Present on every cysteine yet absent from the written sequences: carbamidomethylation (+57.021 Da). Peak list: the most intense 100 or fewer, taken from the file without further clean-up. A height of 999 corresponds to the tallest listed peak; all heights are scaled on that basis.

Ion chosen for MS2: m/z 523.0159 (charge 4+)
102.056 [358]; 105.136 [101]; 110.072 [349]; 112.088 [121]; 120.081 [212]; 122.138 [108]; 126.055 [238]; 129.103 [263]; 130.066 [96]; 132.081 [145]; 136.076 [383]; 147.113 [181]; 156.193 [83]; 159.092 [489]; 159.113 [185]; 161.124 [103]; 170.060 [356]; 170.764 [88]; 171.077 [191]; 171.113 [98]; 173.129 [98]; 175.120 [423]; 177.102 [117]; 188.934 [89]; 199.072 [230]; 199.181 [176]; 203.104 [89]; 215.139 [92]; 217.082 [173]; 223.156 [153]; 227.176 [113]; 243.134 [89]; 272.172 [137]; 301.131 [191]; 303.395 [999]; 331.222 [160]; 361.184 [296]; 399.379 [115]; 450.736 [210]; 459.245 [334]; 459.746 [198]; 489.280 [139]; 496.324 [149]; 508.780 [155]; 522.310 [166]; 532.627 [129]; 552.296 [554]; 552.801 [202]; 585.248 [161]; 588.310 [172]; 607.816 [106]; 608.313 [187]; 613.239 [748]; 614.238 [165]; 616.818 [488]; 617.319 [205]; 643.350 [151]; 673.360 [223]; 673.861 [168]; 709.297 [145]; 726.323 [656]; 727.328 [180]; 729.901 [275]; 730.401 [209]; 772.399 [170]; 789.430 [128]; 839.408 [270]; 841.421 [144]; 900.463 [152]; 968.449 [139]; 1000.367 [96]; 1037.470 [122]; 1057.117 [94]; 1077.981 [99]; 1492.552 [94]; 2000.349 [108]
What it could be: {"ESNYHLLESVQESLERR": 0.99}
PTMs: none
Elemental formula: C88H141N27O32
Monoisotopic mass: 2088.0236 Da
Mass error: +5.2 ppm
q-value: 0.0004
Protein's organism: Drosophila melanogaster
Order not fixed by the main ion series: E1-S2, N3-Y4, E12-E15
Fragment ions:
  102.056 a1
  110.072 imm(H)
  112.088 imm(R-NH3)
  136.076 imm(Y)
  175.120 y1
  199.072 b2-H2O
  199.181 int LL-CO
  215.139 int LE-CO
  217.082 b2
  227.176 int LL
  243.134 int LE
  301.131 int YH
  331.222 y2
  450.736 y7-NH3 2+
  459.245 y7 2+
  459.746 y7 2+ iso1
  508.780 y8 2+
  532.627 y13 3+
  552.296 y9 2+
  552.801 y9 2+ iso1
  607.816 y10-H2O 2+
  613.239 b5-H2O
  614.238 b5-H2O iso1
  616.818 y10 2+
  617.319 y10 2+ iso1
  643.350 y5-NH3
  673.360 y11 2+
  673.861 y11 2+ iso1
  726.323 b6-H2O
  727.328 b6-H2O iso1
  729.901 y12 2+
  730.401 y12 2+ iso1
  772.399 y6-NH3
  789.430 y6
  839.408 b7-H2O
  900.463 y7-NH3
  968.449 b8-H2O

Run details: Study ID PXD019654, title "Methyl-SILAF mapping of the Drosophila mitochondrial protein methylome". Material from Drosophila melanogaster was analysed. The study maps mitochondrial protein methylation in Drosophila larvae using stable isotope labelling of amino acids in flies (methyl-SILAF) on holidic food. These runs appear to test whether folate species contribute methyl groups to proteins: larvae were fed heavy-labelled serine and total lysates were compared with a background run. Cleaved with trypsin. MS2 fragmentation method: HCD.